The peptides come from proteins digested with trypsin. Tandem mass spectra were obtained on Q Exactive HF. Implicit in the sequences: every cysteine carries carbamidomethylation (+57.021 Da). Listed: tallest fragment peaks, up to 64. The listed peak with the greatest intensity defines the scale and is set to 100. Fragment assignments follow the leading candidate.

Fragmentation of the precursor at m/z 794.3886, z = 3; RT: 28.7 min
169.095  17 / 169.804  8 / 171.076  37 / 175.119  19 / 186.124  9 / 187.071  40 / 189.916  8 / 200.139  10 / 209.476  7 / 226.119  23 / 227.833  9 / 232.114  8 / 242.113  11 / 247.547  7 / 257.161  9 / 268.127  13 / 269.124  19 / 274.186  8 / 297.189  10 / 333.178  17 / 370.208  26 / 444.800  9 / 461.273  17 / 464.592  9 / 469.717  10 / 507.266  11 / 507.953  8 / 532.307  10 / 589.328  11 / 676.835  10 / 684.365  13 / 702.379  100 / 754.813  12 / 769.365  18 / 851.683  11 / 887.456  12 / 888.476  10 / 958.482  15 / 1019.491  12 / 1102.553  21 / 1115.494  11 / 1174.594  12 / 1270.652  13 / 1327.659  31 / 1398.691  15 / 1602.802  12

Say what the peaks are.
y(3)+ at 333.178, y(4)+ at 461.273, y(5)+ at 532.307, y(6)+ at 589.328, y(7)+ at 702.379, y(9)+ at 887.456, y(10)+ at 958.482, y(12)+ at 1102.553, y(14)+ at 1270.652, y(15)+ at 1327.659, y(16)+ at 1398.691, y(18)+ at 1602.802, b(2)+ at 187.071, y(7)-H2O+ at 684.365, b(3)-H2O+ at 268.127, internal PA at 169.095, internal P[+15.9949]G at 171.076, internal KG at 186.124, internal AK at 200.139, internal GPA at 226.119, internal QP[+15.9949] at 242.113, internal GAK at 257.161, internal GPN at 269.124, internal P[+15.9949]GAK at 370.208

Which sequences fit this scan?
- GEVGPAGPNGFAGPAGSAGQP[+15.9949]GAKGEK, probable, 90%